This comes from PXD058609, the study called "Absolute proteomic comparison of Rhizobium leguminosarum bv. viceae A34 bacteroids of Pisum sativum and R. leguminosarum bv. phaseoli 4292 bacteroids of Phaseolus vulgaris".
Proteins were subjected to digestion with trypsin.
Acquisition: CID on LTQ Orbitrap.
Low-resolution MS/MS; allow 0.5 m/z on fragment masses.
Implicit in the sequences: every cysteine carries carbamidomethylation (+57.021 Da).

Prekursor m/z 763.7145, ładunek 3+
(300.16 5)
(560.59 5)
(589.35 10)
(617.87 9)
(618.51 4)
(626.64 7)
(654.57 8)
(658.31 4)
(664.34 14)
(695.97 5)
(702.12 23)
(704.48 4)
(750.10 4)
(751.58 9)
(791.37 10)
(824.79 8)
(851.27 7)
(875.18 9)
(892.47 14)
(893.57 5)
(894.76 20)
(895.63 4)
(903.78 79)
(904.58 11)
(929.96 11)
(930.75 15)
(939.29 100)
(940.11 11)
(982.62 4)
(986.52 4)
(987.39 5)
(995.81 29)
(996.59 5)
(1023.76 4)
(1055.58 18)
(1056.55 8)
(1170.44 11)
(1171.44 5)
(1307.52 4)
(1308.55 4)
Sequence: ADIIAGTIKVHDYTSDNACPK [near certain, 99%]
Elemental formula: C98H157N27O34S
Precursor error: +4.8 ppm
Matched intensity: 82%
Bonds covered: 12 of 20
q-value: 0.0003
Protein match: BMP family ABC transporter substrate-binding protein (E0H31_12480, A0A8G2MQV7)
Protein's organism: Rhizobium leguminosarum
Order not shown by the fragments: A1-D2, T7-V10, S15-D16, N17-C19, P20-K21
Peak assignments: b3 300.16; b11++ 560.59; y5 589.35; b12++ 617.87; y11++ 654.57; y18+++ 664.34; y19+++ 702.12; b14++ 750.10; y7 791.37; b16++ 851.27; y15++ 875.18; y8 892.47; y8 isotope 893.57; y16-H2O++ 894.76; y16++ 903.78; y17-H2O++ 929.96; y17++ 939.29; b10 982.62; y18-H2O++ 986.52; y18++ 995.81; b19++ 1023.76; y9 1055.58; y9 isotope 1056.55; y10 1170.44; y10 isotope 1171.44; y11 1307.52; y11 isotope 1308.55